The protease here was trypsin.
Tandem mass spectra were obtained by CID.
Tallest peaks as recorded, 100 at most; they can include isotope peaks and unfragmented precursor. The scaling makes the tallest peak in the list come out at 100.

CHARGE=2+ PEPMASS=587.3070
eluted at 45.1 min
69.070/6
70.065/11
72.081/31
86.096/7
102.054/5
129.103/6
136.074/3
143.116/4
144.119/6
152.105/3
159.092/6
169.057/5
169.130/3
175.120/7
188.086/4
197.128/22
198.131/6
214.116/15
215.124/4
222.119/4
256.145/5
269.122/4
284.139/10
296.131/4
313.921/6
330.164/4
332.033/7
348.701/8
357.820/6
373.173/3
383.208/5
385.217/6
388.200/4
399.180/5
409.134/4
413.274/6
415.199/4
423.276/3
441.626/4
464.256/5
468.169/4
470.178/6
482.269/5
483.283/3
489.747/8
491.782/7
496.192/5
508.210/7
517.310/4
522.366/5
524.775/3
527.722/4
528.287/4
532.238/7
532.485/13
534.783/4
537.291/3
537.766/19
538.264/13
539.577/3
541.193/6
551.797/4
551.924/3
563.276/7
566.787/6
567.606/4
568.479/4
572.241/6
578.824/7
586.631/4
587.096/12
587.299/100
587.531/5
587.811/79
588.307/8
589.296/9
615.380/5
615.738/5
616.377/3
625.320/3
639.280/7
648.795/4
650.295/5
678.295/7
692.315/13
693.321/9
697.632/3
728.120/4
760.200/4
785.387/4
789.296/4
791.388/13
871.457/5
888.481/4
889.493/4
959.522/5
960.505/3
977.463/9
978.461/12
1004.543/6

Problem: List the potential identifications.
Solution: VPWVETSAER, probable, 90%

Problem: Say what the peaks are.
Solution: 587.299 = p(2+) | 72.081 = immonium V | 197.128 = b2 | 537.766 = y9(2+) | 692.315 = y6 | 791.388 = y7 | 538.264 = y9(2+)+i | 70.065 = immonium P | 693.321 = y6+i | 977.463 = y8 | 563.276 = y5 | 175.120 = y1 | 159.092 = immonium W | 198.131 = b2+i | 383.208 = b3 | 482.269 = b4 | 102.054 = immonium E | 464.256 = b4-H2O | 330.164 = int. VET | 415.199 = int. WVE

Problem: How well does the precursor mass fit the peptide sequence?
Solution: Calculation gives m/z 587.2986, hence an error of +14.4 ppm.

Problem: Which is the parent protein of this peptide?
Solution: Sulfatase N-terminal domain-containing protein (C439_12554, M0IST6), residues 269 to 278 (not unique: other genes encoding it, 1).

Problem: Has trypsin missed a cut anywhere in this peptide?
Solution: None were missed.

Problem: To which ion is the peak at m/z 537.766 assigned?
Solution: m/z 537.766 corresponds to y9(2+), i.e. the last 9 residues (PWVETSAER), charge 2+.